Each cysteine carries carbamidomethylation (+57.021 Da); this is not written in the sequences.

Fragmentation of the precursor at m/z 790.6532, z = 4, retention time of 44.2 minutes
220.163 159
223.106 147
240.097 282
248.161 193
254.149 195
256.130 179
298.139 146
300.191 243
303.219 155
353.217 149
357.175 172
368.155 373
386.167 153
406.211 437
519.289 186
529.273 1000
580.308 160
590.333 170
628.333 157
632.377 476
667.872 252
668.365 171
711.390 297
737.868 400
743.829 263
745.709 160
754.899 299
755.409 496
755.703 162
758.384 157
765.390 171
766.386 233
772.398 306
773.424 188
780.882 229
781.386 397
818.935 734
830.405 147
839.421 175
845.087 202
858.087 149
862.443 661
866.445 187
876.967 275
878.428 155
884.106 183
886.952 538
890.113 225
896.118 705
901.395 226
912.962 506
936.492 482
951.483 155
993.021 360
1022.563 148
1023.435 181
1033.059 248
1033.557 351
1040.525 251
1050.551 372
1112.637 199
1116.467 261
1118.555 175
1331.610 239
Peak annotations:
- y12++, 667.872
- y13++, 711.390
- y14++, 754.899
- y16++, 818.935
- y17++, 862.443
- y18++, 912.962
- y21++, 1040.525
- y29+++, 896.118
- y33++++, 765.390
- b3, 300.191
- b7, 628.333
- PGT internal, 256.130
- PGTT internal, 357.175
Best match: TVVSSPGPGSGPGPGTTSGASSPARPATPLVPCR (very likely, 90%)
Mods: only the fixed ones; Chemical formula: C133H219N41O46S; Precursor error: +1.8 ppm; Intensity explained: 26%; Bonds covered: 11 of 33; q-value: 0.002; Measured neutral mass: 3158.584 Da; Order not fixed by the main ion series: P6-G7, P8-G13, P14-T16, G19-A20, P23-R34

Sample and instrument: The sample under study is from Homo sapiens. Sample conditions: material: frontal cortex; clinical group: normal. The digestion used trypsin. Instrument: Q Exactive HF, HCD.